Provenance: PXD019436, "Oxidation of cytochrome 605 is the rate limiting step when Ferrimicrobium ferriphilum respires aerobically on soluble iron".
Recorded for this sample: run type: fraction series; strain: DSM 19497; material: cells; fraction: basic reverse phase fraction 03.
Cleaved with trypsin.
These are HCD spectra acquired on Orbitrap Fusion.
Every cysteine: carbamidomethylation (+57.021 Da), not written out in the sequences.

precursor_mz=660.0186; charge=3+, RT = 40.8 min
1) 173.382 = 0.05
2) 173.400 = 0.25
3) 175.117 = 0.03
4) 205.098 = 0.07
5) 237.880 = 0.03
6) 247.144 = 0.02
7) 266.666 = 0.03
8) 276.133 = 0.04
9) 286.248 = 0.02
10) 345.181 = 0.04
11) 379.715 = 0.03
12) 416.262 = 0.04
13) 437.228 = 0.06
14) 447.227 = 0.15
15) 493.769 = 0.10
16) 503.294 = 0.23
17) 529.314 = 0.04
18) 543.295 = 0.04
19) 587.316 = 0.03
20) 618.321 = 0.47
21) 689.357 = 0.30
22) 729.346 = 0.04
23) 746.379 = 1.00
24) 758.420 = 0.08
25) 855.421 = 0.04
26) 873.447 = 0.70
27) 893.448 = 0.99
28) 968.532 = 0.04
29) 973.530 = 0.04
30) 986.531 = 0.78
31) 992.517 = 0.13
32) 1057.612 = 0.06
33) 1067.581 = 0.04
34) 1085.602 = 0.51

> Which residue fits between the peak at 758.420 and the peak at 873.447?
The observed gap, 115.027, agrees with the residue mass of aspartate (D), 115.027.

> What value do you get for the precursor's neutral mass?
1977.034 Da, obtained as 3 × (m/z − 1.00728).

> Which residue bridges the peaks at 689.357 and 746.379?
Spacing 57.022 -> glycine (G), residue mass 57.021.

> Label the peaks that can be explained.
746.379 [y7], 893.448 [y8], 986.531 [b9], 873.447 [b8], 1085.602 [b10], 618.321 [y5], 689.357 [y6], 503.294 [y4], 447.227 [y8^2], 992.517 [y9], 493.769 [b9^2], 758.420 [b7], 205.098 [int(FG)], 437.228 [b8^2], 1067.581 [b10-18], 276.133 [int(FGA)], 729.346 [y7-17], 345.181 [y6^2], 416.262 [y3], 379.715 [b7^2], 175.117 [y1], 247.144 [int(VF)]

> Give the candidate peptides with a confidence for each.
KWTATAVDLVFGAN(deam)SQLR
Probability correct: 0.99

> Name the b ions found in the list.
b7, b8, b9 and b10.

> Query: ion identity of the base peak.
It is y7 at m/z 746.379: the last 7 residues (GANSQLR), charge 1+.

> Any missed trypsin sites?
1, namely after K1.